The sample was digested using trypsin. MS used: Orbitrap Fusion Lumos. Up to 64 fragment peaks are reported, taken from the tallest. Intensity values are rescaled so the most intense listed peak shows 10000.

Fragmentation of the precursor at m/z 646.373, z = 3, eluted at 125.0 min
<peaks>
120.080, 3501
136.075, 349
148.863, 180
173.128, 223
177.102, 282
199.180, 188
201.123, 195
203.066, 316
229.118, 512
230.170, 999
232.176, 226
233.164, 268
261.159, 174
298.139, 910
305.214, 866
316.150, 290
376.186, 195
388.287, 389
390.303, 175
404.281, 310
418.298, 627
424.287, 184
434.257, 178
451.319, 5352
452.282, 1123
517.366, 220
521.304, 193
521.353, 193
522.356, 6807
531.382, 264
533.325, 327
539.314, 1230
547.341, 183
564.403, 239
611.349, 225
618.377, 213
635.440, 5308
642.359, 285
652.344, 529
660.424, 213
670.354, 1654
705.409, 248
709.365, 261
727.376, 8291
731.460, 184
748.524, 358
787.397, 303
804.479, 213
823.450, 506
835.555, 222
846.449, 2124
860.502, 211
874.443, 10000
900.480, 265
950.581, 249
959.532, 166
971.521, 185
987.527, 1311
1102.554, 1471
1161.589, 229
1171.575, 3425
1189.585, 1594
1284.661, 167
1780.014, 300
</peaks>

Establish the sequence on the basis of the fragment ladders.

The uncharged mass of the precursor at m/z 646.373 (3+) is 1936.097 Da.

y-ion series, C-terminus onward, starting at 19.018 (water plus a proton):
y1 451.319: +432.301 = K(+304.21)
y2 522.356: +71.037 = A
y3 635.440: +113.084 = L/I
y4 748.524: +113.084 = L/I
y5 835.555: +87.031 = S
y6 950.581: +115.026 = D
Last y -> MH+ (whole peptide): 986.52 = an open gap

b-ion ladder, read starting at the N-terminus, from a single proton (1.007):
b1 452.282: +451.275 = F with the terminal +304.21
b2 539.314: +87.032 = S
b3 670.354: +131.040 = M
b4 727.376: +57.022 = G
b5 874.443: +147.067 = F
b6 987.527: +113.084 = L/I
b7 1102.554: +115.027 = D
b8 1189.585: +87.031 = S

The matching peptide is (+304.21)-FSMGFIDSIIAK(+304.21); 1936.099 Da is its calculated mass. The ladders do not distinguish L from I.

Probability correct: 99%
Fragment ions:
y1 451.32
y2 522.36
y3 635.44
y4 748.52
y5 835.56
y6 950.58
b1 452.28
b2 539.31
b3 670.35
b4 727.38
b5 874.44
b6 987.53
b7 1102.55
b8 1189.59
b2-H2O 521.30
b3-H2O 652.34
b4-H2O 709.37
b8-H2O 1171.58
b9-H2O 1284.66
a1 424.29
a3 642.36
a5 846.45
a6 959.53
a8 1161.59
int. SI-CO 173.13
int. SI 201.12
int. DS 203.07
int. ID 229.12
int. FI-CO 233.16
int. FI 261.16
int. IDS-H2O 298.14
int. IDS 316.15
int. FID 376.19
imm(F) 120.08
cleaved tag 305.21